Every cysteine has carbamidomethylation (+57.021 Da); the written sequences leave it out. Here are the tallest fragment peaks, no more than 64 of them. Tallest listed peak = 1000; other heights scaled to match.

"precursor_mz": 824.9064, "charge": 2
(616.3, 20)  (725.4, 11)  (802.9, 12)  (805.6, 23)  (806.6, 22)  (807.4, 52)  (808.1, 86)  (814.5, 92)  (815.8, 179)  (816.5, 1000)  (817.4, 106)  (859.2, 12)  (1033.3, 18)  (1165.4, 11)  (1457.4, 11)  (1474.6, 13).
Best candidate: QAGTFRENEQIAER
How sure: 0.90
Theoretical neutral mass: 1647.7965 Da; Bond coverage: 2 of 13; Measured neutral mass: 1647.798 Da
Annotated peaks: y5 (616.3) | b9 (1033.3) | b13 (1474.6) | precursor-H2O 2+ (815.8)

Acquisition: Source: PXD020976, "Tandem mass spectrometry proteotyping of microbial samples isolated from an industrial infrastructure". Protease used: trypsin. Tandem mass spectra were obtained on LTQ Orbitrap. Fragment m/z values are accurate only to about 0.5.